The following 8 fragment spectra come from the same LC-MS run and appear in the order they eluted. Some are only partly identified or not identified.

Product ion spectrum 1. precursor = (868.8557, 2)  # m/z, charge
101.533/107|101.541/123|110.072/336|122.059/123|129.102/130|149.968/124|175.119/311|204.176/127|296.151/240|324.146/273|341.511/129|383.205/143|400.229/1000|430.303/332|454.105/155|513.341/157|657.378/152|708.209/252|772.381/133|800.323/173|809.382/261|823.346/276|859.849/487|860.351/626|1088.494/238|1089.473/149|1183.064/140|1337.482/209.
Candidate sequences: {"HWSC(+57.02)DENEKEPGAR plus a sodium ion in place of a proton (+21.982 Da), site not determined": 0.40, "anything else": 0.60}
Labelled peaks: 110.072 is immonium H; 175.119 is y1; 296.151 is a2; 324.146 is b2; 383.205 is y4-NH3; 400.229 is y4; 708.209 is b5; 800.323 is y13++; 859.849 is parent-H2O++; 860.351 is parent-NH3++; 1337.482 is b10

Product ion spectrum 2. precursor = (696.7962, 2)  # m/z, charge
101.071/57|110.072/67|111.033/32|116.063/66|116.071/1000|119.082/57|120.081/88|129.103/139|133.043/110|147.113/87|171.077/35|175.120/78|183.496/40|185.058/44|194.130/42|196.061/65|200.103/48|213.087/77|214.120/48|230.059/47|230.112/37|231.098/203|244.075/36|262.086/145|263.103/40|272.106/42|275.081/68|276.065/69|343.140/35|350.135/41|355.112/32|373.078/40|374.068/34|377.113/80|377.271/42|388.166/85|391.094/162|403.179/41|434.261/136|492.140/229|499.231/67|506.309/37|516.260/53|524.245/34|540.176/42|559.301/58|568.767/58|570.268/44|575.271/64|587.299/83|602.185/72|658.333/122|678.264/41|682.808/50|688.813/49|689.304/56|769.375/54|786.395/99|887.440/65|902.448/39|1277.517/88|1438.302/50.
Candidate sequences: {"KC(+57.02)NLAAQTC(+57.02)DDP": 0.99}
Labelled peaks: 101.071 is immonium Q; 116.071 is y1; 133.043 is immonium C(cam); 200.103 is internal AQ; 213.087 is y2-H2O; 230.112 is internal QT; 231.098 is y2; 244.075 is internal TC(+57.02)-H2O; 262.086 is internal TC(+57.02); 272.106 is b2-NH3; 275.081 is internal C(+57.02)N; 276.065 is internal C(+57.02)D; 377.113 is internal TC(+57.02)D; 388.166 is internal C(+57.02)NL; 391.094 is internal C(+57.02)DD; 403.179 is b3; 492.140 is internal TC(+57.02)DD; 499.231 is b4-NH3; 516.260 is b4; 524.245 is b9++; 559.301 is a5; 570.268 is b5-NH3; 587.299 is b5; 658.333 is b6; 769.375 is b7-NH3; 786.395 is b7; 887.440 is b8; 1277.517 is b11

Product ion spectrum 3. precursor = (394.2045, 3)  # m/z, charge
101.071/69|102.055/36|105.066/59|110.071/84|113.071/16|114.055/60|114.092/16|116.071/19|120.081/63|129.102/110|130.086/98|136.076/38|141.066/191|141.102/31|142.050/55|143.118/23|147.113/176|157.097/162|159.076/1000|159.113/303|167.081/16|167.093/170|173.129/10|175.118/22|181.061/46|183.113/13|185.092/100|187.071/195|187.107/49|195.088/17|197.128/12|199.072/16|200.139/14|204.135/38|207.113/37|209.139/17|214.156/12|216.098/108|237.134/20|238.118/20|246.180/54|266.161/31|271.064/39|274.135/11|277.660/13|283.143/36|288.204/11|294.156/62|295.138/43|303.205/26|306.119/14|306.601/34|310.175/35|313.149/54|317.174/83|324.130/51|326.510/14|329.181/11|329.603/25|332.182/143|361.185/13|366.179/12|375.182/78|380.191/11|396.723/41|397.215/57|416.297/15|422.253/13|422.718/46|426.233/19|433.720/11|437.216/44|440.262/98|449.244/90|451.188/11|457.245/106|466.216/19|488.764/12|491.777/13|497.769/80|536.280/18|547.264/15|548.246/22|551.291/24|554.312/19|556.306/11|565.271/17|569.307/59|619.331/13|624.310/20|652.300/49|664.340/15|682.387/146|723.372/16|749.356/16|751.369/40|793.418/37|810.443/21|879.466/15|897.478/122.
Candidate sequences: unknown

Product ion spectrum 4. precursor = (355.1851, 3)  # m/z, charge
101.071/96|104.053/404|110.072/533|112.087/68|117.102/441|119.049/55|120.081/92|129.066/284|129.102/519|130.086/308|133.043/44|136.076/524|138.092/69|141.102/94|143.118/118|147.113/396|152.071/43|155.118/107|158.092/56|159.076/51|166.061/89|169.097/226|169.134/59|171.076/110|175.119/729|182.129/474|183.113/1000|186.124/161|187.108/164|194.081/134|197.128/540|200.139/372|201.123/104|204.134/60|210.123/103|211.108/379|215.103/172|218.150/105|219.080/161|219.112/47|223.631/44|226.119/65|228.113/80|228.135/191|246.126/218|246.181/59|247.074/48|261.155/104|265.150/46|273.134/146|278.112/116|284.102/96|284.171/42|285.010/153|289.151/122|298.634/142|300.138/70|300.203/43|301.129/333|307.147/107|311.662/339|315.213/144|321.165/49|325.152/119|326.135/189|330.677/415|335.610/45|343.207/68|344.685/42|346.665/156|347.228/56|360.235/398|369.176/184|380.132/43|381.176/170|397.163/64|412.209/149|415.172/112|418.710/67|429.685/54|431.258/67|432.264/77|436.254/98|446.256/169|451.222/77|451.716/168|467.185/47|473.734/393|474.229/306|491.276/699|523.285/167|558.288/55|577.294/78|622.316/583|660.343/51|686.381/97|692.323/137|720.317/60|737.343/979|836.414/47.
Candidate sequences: {"VQVDMMK(+57.02)R": 0.75, "anything else": 0.25}
Labelled peaks: 101.071 is immonium Q; 104.053 is immonium M; 112.087 is immonium R-NH3; 158.092 is y1-NH3; 175.119 is y1; 200.139 is a2; 210.123 is b2-H2O; 211.108 is b2-NH3; 228.135 is b2; 311.662 is y4++; 343.207 is y2-NH3; 360.235 is y2; 369.176 is y5++; 418.710 is y6++; 473.734 is y7-H2O++; 474.229 is y7-NH3++; 491.276 is y3; 622.316 is y4; 720.317 is y5-NH3; 737.343 is y5; 836.414 is y6

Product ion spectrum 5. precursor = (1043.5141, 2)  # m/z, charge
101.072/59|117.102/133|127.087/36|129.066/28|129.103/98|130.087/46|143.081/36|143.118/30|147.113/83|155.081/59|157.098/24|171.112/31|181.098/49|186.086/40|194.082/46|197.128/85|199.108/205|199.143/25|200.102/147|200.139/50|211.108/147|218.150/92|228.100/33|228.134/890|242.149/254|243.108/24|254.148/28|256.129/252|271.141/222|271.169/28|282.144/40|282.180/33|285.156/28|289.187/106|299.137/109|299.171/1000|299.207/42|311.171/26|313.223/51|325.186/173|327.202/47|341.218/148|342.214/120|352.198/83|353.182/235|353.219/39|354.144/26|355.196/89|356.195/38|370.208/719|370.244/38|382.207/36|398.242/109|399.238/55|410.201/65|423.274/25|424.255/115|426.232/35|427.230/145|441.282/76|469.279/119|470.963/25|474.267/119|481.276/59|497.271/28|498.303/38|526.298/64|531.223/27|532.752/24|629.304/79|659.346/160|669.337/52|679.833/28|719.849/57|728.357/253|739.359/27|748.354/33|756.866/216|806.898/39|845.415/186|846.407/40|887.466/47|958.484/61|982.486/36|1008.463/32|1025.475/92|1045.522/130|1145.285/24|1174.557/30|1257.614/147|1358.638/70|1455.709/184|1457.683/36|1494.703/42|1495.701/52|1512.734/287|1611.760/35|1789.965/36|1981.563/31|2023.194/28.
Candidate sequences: {"VQAAVGPM(+57.02)TESLGEGQGQAAK": 0.60, "anything else": 0.40}
Labelled peaks: 101.072 is immonium Q; 127.087 is internal GP-CO; 129.103 is y1-H2O; 130.087 is y1-NH3; 143.081 is internal AA; 143.118 is internal AV-CO; 147.113 is y1; 155.081 is internal GP; 157.098 is internal VG; 171.112 is internal AV; 186.086 is internal GQ; 200.102 is internal QA; 200.139 is a2; 211.108 is b2-NH3; 218.150 is y2; 228.134 is b2; 242.149 is internal AAV; 243.108 is internal GQG; 254.148 is internal VGP; 271.141 is internal QAA; 282.144 is b3-NH3; 289.187 is y3; 299.171 is b3; 325.186 is internal AVGP; 342.214 is a4; 352.198 is b4-H2O; 353.182 is b4-NH3; 370.208 is b4; 399.238 is y4-H2O; 441.282 is a5; 469.279 is b5; 474.267 is y5; 498.303 is a6; 526.298 is b6; 629.304 is y13-H2O++; 659.346 is y7; 845.415 is y9; 1045.522 is y11; 1257.614 is y13-H2O

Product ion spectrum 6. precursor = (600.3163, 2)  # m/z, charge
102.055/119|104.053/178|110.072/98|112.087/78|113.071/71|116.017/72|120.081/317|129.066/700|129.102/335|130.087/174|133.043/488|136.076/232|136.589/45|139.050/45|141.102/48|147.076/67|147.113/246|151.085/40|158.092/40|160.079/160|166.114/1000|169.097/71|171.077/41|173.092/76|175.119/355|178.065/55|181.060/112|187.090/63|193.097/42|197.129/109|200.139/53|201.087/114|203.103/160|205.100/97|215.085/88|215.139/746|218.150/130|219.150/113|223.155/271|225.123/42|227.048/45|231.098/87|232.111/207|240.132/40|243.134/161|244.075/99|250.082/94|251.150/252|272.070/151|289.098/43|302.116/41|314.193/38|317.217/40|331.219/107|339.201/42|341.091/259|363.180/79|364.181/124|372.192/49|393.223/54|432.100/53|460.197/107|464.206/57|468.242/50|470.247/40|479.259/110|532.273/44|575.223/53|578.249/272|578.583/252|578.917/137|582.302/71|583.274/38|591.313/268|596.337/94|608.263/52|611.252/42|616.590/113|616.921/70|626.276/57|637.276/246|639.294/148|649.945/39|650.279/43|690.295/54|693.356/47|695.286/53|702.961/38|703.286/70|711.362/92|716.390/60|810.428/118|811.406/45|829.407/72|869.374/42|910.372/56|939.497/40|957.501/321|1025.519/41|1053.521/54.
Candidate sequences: {"EIFVDKEVAK with a sodium ion in place of a proton (+21.982 Da) (unlocalised)": 0.90}
Labelled peaks: 102.055 is a1; 120.081 is immonium F; 129.102 is y1-H2O; 130.087 is y1-NH3; 147.113 is y1; 200.139 is y2-H2O; 215.139 is a2; 218.150 is y2; 225.123 is b2-H2O; 243.134 is b2; 317.217 is y3; 372.192 is b3-H2O; 468.242 is y4; 470.247 is y8-H2O++; 479.259 is y8++; 591.313 is parent-H2O++; 596.337 is y5; 693.356 is y6-H2O; 711.362 is y6; 810.428 is y7; 939.497 is y8-H2O; 957.501 is y8; 1053.521 is b9

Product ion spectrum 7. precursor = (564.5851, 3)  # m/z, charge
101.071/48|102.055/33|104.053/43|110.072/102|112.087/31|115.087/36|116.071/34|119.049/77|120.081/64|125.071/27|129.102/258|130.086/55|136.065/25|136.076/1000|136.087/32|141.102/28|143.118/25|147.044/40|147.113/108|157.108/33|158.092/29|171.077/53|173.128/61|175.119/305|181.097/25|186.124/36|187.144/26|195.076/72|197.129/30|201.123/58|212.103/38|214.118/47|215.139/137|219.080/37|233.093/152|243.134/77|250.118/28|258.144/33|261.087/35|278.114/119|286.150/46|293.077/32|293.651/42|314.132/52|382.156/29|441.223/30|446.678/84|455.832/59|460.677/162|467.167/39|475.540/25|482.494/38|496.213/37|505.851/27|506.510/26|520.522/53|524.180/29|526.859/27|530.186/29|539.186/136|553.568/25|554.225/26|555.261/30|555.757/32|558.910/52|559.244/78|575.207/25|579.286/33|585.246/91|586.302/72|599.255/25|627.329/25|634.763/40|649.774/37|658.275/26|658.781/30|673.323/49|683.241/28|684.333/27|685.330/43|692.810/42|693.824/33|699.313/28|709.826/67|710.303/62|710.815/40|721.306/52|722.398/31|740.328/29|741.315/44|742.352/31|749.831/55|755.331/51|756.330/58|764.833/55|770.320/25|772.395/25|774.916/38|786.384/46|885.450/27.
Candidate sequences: {"YNVNVYEVSPQGER + a potassium ion in place of a proton (+37.956 Da) (site open)": 0.90}
Labelled peaks: 101.071 is immonium Q; 102.055 is immonium E; 112.087 is immonium R-NH3; 136.076 is immonium Y; 157.108 is y1-H2O; 158.092 is y1-NH3; 175.119 is y1; 181.097 is y3++; 250.118 is a2; 261.087 is b2-NH3; 278.114 is b2; 286.150 is y2-H2O; 293.651 is y5++; 558.910 is parent-NH3+++; 559.244 is parent-NH3+++ M+1; 586.302 is y5; 649.774 is y11-NH3++; 658.275 is y11++; 658.781 is y11++ M+1; 673.323 is y6; 699.313 is y12-NH3++; 756.330 is y13-NH3++; 764.833 is y13++; 772.395 is y7

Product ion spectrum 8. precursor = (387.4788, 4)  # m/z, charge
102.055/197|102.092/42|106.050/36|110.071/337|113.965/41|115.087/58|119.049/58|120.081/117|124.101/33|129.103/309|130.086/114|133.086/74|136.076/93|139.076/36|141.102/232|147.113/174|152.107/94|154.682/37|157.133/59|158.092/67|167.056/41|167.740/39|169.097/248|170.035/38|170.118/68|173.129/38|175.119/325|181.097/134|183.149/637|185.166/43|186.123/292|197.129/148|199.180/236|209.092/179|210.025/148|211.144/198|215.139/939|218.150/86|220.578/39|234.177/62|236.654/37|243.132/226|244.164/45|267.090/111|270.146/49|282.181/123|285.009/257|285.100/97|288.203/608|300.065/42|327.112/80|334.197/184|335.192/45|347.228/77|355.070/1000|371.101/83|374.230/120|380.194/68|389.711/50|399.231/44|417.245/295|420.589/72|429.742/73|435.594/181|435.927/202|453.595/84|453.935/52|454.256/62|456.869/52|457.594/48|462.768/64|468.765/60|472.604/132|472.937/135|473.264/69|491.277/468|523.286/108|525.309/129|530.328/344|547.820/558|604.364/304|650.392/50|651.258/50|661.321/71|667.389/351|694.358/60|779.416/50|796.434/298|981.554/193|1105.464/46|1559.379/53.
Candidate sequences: {"LEPLIK(+57.02)EHIELR": 0.75, "anything else": 0.25}
Labelled peaks: 102.055 is immonium E; 110.071 is immonium H; 158.092 is y1-NH3; 175.119 is y1; 183.149 is internal PL-CO; 211.144 is internal PL; 215.139 is a2; 243.132 is b2; 288.203 is y2; 334.197 is y5++; 380.194 is internal EHI; 389.711 is y6-H2O++; 399.231 is y3-H2O; 417.245 is y3; 435.594 is y10+++; 435.927 is y10+++ M+1; 491.277 is y7++; 530.328 is y4; 547.820 is y8++; 604.364 is y9++; 667.389 is y5; 796.434 is y6; 981.554 is y7

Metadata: The sample was taken from Salmo salar. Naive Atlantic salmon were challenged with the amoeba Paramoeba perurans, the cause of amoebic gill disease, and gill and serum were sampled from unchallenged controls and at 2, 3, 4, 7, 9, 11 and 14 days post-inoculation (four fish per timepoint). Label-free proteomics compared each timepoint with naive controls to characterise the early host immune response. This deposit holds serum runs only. Experimental condition: material: blood serum. Enzymatic digestion was performed using trypsin. The fragmentation method was HCD, and the measurements were made on Q Exactive.